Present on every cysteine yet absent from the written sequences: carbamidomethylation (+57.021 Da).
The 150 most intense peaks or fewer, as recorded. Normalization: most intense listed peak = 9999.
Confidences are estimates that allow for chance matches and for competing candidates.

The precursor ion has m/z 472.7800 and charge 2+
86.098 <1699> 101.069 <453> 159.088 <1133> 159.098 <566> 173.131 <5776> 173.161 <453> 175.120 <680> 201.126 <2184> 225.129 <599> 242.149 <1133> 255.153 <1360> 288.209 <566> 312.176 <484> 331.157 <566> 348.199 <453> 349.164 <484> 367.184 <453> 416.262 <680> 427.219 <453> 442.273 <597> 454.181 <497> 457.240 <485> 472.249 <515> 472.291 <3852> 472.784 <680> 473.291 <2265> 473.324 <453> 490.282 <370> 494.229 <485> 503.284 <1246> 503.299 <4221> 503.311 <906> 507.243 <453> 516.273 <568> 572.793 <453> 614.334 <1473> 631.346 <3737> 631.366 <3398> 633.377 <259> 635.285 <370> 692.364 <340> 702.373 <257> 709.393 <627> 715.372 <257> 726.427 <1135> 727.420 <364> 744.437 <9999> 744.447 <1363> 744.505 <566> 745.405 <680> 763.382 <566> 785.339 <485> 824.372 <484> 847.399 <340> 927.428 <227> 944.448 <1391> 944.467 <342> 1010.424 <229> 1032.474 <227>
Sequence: SILQSQLR
Probability correct: 98%
Precursor error: +0.4 ppm
Backbone bonds with an ion: 6 of 7
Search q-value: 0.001
Precursor neutral mass: 943.545 Da
Peaks accounted for: immonium L/I at 86.098; a2 at 173.131; y1 at 175.120; b2 at 201.126; y2 at 288.209; y3 at 416.262; b4 at 442.273; p++ at 472.784; y4 at 503.299; y5-NH3 at 614.334; y5 at 631.346; y6-H2O at 726.427; y6-NH3 at 727.420; y6 at 744.437

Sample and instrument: The specimen is from Schistosoma haematobium. First in-depth proteomic characterisation of Schistosoma haematobium extracts that interact with the host: adult excretory/secretory products, adult tegument, egg excretory/secretory products and soluble egg antigens. Adult ES, tegument and egg ES were fractionated by OFFGEL electrophoresis into 24 fractions per replicate, while soluble egg antigen samples were digested in solution; numbers of replicates differ between extracts. Sample details: run type: fraction series; strain: Egyptian strain; extract: OFFGEL fraction, trypsin digest; fraction: 21. Protein cleavage by trypsin. Data were collected on TripleTOF 5600.